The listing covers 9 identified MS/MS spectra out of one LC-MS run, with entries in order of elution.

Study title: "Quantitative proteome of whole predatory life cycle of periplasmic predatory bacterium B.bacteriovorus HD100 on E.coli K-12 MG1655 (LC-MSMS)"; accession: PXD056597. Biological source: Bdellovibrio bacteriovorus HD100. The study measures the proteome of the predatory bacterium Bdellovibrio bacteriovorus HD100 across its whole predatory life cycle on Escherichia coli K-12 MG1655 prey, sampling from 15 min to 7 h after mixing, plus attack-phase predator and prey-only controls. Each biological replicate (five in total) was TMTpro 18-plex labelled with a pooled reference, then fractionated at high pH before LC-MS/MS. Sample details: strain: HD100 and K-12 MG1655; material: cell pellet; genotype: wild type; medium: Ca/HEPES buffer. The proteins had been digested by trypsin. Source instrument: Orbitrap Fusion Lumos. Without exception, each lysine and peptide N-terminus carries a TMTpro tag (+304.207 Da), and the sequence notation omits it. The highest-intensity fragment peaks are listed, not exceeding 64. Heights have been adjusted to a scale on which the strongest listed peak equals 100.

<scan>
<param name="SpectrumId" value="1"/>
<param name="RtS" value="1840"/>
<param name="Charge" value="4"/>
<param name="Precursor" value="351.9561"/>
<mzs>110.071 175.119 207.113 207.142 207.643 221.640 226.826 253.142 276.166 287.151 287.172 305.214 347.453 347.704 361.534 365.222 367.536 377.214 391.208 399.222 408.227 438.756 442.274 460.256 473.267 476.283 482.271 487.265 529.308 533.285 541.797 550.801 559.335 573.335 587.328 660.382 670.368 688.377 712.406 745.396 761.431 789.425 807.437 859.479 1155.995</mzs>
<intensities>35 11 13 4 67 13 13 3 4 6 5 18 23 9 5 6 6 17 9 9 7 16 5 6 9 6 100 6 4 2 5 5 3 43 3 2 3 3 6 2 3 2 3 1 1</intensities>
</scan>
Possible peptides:
- HSFRPVTTR (0.99)
Elemental formula: C56[13C]7H102N18[15N]2O16 | Theoretical neutral mass: 1403.7958 Da
Annotated peaks: 175.12 (y1); 276.17 (y2); 377.21 (y3); 476.28 (y4); 573.34 (y5); 287.17 (y5(2+)); 365.22 (y6(2+)); 438.76 (y7(2+)); 482.27 (y8(2+)); 442.27 (b1); 221.64 (b1(2+)); 529.31 (b2); 712.41 (y6-NH3); 859.48 (y7-NH3); 473.27 (y8-H2O(2+)); 408.23 (b4-NH3(2+)); 347.45 (precursor-H2O(4+)); 391.21 (SFR internal); 399.22 (PVTT internal); 110.07 (imm H); 305.21 (tag ion); 347.70 (precursor-H2O(4+) 13C)

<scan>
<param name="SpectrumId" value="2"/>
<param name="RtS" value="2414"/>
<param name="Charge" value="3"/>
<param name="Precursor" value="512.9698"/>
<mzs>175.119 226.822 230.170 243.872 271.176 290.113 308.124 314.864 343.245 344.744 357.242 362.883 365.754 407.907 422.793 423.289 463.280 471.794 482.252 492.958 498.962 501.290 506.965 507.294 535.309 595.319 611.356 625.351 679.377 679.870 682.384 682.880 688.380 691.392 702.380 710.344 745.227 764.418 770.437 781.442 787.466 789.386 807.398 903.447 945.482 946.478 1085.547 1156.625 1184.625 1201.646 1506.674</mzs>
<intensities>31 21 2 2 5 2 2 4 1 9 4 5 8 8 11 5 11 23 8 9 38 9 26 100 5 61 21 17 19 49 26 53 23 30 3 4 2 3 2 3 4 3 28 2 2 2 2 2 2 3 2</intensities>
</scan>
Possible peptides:
- LRRPDGSYIR (0.99)
Elemental formula: C61[13C]7H114N20[15N]2O18 | Theoretical neutral mass: 1535.8857 Da
Annotated peaks: 175.12 (y1); 595.32 (y5); 710.34 (y6); 807.40 (y7); 482.25 (y8(2+)); 365.75 (b3(2+)); 471.79 (b5(2+)); 625.35 (b8(2+)); 271.18 (y2-NH3); 789.39 (y7-H2O); 945.48 (y8-H2O); 946.48 (y8-NH3); 357.24 (b3-NH3(2+)); 463.28 (b5-NH3(2+)); 535.31 (b7-NH3(2+)); 506.97 (precursor-H2O(3+)); 507.29 (precursor-NH3(3+)); 290.11 (GSY-H2O internal); 308.12 (GSY internal)

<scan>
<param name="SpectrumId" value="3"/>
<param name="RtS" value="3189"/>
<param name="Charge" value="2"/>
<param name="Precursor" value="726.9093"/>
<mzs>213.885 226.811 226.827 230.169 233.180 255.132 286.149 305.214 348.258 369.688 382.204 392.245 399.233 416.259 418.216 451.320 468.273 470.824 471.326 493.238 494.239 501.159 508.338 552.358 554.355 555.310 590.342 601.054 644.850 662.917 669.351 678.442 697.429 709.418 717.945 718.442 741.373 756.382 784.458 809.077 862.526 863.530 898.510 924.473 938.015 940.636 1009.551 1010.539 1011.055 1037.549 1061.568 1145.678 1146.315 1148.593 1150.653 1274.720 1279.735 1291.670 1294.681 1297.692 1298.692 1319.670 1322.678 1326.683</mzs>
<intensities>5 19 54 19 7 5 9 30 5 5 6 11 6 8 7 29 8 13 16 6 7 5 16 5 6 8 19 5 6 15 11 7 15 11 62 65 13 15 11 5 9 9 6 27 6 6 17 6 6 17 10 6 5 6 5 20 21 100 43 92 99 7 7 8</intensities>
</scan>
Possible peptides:
- SYNSPAILQR (0.90)
Elemental formula: C58[13C]7H106N16[15N]2O19 | Theoretical neutral mass: 1451.8057 Da
Annotated peaks: 416.26 (y3); 697.43 (y6); 784.46 (y7); 898.51 (y8); 1061.57 (y9); 392.25 (b1); 555.31 (b2); 669.35 (b3); 756.38 (b4); 924.47 (b6); 1037.55 (b7); 1150.65 (b8); 286.15 (y2-NH3); 399.23 (y3-NH3); 305.21 (tag ion)

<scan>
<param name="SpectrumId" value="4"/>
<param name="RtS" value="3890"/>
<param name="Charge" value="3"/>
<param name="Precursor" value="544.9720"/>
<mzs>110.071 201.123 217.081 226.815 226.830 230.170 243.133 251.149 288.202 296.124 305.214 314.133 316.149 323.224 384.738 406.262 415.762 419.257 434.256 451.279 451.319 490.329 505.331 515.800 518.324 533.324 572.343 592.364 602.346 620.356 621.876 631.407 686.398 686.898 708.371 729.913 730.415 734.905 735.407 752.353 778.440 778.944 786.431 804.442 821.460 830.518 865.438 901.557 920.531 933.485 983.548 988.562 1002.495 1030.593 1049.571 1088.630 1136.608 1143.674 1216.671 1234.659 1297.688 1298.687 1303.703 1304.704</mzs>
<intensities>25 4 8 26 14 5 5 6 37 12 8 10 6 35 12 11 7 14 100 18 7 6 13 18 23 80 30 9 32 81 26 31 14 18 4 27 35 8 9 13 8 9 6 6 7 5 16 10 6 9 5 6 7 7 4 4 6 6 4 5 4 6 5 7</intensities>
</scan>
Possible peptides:
- NVLHLEYGDIR (0.99)
Elemental formula: C67[13C]7H118N18[15N]2O21 | Theoretical neutral mass: 1631.8956 Da
Annotated peaks: 288.20 (y2); 752.35 (y6); 865.44 (y7); 1002.50 (y8); 419.26 (b1); 518.32 (b2); 631.41 (b3); 384.74 (b4(2+)); 490.33 (a2); 110.07 (imm H); 305.21 (tag ion)

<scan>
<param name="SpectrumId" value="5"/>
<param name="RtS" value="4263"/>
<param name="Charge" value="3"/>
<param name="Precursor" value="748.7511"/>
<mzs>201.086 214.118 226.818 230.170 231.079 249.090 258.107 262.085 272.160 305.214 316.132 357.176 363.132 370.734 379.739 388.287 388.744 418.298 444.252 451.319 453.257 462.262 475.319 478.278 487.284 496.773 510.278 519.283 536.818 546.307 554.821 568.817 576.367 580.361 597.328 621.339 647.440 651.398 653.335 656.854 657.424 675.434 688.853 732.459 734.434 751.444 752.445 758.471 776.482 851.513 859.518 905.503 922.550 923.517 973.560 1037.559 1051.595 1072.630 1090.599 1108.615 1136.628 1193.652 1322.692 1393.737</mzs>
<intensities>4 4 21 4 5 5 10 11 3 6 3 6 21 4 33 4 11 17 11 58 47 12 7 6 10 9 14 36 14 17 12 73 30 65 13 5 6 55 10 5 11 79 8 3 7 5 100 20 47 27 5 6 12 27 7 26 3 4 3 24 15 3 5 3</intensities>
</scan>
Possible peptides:
- IGTVTM[+15.9949]NVGEAVTAEK (0.99)
Elemental formula: C84[13C]14H168N20[15N]4O32S | Theoretical neutral mass: 2243.2328 Da
Annotated peaks: 451.32 (y1); 580.36 (y2); 651.40 (y3); 752.45 (y4); 851.51 (y5); 922.55 (y6); 1051.60 (y7); 1108.62 (y8); 418.30 (b1); 475.32 (b2); 576.37 (b3); 675.43 (b4); 776.48 (b5); 923.52 (b6); 1037.56 (b7); 1136.63 (b8); 1193.65 (b9); 1322.69 (b10); 1393.74 (b11); 734.43 (y4-H2O); 1090.60 (y8-H2O); 657.42 (b4-H2O); 758.47 (b5-H2O); 859.52 (b6-CH4SO); 905.50 (b6-H2O); 973.56 (b7-CH4SO); 1072.63 (b8-CH4SO); 647.44 (a4); 201.09 (EA internal); 214.12 (NV internal); 231.08 (TM[+15.9949]-H2O internal); 249.09 (TM[+15.9949] internal); 258.11 (GEA internal); 262.09 (M[+15.9949]N internal); 272.16 (AVT internal); 357.18 (VGEA internal); 363.13 (TM[+15.9949]N internal); 305.21 (tag ion)

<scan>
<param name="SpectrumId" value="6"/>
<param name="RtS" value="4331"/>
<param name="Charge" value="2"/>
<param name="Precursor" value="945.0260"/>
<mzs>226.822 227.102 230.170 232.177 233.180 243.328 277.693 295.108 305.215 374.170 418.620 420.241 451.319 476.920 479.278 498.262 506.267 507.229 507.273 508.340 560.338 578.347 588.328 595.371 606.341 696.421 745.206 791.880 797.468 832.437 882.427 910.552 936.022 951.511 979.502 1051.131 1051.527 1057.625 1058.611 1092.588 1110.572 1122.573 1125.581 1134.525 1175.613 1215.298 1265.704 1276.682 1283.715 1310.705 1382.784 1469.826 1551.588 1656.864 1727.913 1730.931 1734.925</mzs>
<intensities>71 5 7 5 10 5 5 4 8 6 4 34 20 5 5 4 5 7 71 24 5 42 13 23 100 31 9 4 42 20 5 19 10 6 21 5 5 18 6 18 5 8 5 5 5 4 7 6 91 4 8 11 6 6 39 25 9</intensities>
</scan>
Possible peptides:
- DSVPEFLTTSGK (0.99)
Elemental formula: C72[13C]14H139N15[15N]4O27 | Theoretical neutral mass: 1888.0439 Da
Annotated peaks: 451.32 (y1); 508.34 (y2); 595.37 (y3); 696.42 (y4); 797.47 (y5); 910.55 (y6); 1057.63 (y7); 1283.72 (y9); 1382.78 (y10); 1469.83 (y11); 420.24 (b1); 507.27 (b2); 606.34 (b3); 832.44 (b5); 979.50 (b6); 1092.59 (b7); 1265.70 (y9-H2O); 588.33 (b3-H2O); 1276.68 (b9-H2O); 479.28 (a2); 578.35 (a3); 951.51 (a6); 936.02 (precursor-H2O(2+)); 227.10 (PE internal); 374.17 (PEF internal); 305.22 (tag ion)

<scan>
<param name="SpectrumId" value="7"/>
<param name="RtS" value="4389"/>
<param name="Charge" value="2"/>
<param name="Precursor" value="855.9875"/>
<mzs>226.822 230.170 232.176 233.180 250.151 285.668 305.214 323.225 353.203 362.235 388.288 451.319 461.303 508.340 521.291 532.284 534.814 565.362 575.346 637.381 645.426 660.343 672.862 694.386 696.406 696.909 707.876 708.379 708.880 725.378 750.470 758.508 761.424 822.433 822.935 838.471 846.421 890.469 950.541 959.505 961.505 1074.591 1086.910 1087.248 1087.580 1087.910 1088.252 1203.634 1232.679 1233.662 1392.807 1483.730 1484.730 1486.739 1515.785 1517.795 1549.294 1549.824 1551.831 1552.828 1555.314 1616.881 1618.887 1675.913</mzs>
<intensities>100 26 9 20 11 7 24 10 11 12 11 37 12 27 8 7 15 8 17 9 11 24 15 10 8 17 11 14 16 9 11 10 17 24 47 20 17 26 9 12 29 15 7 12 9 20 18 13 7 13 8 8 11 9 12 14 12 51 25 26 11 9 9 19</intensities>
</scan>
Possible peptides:
- GVNWEALEGK (0.99)
Elemental formula: C65[13C]14H125N15[15N]4O22 | Theoretical neutral mass: 1709.9598 Da
Annotated peaks: 451.32 (y1); 508.34 (y2); 637.38 (y3); 750.47 (y4); 950.54 (y6); 362.24 (b1); 461.30 (b2); 575.35 (b3); 761.42 (b4); 890.47 (b5); 961.51 (b6); 1074.59 (b7); 1203.63 (b8); 305.21 (tag ion)
Probable second peptide in the scan: SEKDSMGAIDVPADKLWGAQTQR, charge 4, m/z 854.72; its peaks: 521.29 (b2); 532.28 (y4); 660.34 (y6); 846.42 (y7); 959.51 (y8)

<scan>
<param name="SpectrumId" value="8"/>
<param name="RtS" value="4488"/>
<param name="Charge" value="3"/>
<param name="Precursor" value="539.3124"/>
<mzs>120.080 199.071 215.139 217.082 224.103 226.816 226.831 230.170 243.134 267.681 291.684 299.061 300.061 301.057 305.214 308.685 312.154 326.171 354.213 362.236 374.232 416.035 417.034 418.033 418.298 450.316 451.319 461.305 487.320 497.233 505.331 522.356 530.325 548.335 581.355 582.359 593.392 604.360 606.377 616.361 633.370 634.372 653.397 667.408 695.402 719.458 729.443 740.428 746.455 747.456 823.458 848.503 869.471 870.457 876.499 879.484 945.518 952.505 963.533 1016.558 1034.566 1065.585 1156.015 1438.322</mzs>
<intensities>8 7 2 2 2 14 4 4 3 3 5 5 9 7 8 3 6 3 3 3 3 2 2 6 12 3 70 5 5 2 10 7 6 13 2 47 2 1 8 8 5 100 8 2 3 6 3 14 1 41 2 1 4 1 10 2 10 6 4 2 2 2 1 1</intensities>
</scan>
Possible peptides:
- LSEIESAMK (0.99)
Elemental formula: C58[13C]14H124N12[15N]4O22S | Theoretical neutral mass: 1614.9148 Da
Annotated peaks: 451.32 (y1); 582.36 (y2); 291.68 (y2(2+)); 653.40 (y3); 740.43 (y4); 869.47 (y5); 418.30 (b1); 505.33 (b2); 634.37 (b3); 747.46 (b4); 876.50 (b5); 963.53 (b6); 1034.57 (b7); 487.32 (b2-H2O); 616.36 (b3-H2O); 729.44 (b4-H2O); 945.52 (b6-H2O); 1016.56 (b7-H2O); 606.38 (a3); 719.46 (a4); 848.50 (a5); 199.07 (SE-H2O internal); 215.14 (EI-CO internal); 217.08 (SE internal); 243.13 (EI internal); 305.21 (tag ion)

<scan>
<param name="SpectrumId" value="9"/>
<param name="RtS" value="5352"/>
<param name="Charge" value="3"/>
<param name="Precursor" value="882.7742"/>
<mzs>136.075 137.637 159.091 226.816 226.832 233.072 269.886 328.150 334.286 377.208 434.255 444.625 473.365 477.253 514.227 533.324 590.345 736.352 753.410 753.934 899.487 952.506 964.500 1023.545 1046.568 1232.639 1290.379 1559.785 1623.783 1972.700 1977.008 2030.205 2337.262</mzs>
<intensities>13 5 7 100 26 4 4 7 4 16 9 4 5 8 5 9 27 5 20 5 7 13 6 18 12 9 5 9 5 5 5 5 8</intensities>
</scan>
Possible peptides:
- EVGYQAAPTEWFQVLM[+15.9949]TAER (0.90)
Elemental formula: C113[13C]7H181N27[15N]2O36S | Theoretical neutral mass: 2645.3120 Da
Annotated peaks: 1623.78 (y13); 434.26 (b1); 533.32 (b2); 590.35 (b3); 753.41 (b4); 952.51 (b6); 1023.55 (b7); 899.49 (y8-CH4SO); 1046.57 (y9-CH4SO); 1232.64 (y10-CH4SO); 1559.79 (y13-CH4SO); 328.15 (PTE internal); 514.23 (PTEW internal); 136.08 (imm Y); 159.09 (imm W)